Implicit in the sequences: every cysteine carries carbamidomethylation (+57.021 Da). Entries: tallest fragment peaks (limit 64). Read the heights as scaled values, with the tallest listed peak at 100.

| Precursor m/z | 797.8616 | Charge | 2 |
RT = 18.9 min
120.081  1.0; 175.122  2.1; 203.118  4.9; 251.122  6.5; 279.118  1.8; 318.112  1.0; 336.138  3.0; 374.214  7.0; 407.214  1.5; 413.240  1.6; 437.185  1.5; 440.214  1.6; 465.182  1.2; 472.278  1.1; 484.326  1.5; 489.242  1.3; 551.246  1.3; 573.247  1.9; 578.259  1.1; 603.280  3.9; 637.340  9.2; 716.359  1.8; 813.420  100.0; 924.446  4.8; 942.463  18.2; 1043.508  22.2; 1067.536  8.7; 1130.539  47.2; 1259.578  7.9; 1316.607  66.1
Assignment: FMGESTEPLNDAQR 99%
Mods: none
Formula: C66H103N19O25S
Calculated monoisotopic mass: 1593.7093 Da
Source protein: Kinesin motor domain-containing protein (PPAR00522_LOCUS4121, A0A7S0Y9G8)
Precursor neutral mass: 1593.709 Da
Residues whose order the peaks leave open: F1-M2, A12-Q13
Peak identities:
m/z 175.122: y1
m/z 374.214: y3
m/z 489.242: y4
m/z 603.280: y5
m/z 716.359: y6
m/z 813.420: y7
m/z 407.214: y7(2+)
m/z 942.463: y8
m/z 1043.508: y9
m/z 1130.539: y10
m/z 1259.578: y11
m/z 1316.607: y12
m/z 279.118: b2
m/z 336.138: b3
m/z 465.182: b4
m/z 924.446: y8-H2O
m/z 251.122: a2
m/z 437.185: a4
m/z 318.112: int. MGE
m/z 440.214: int. PLND
m/z 120.081: imm F

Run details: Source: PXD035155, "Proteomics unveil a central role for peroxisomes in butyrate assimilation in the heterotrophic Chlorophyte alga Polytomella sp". Taxonomy: Polytomella sp. SAG 198.80. Digest: trypsin. Spectrometer: Q Exactive HF.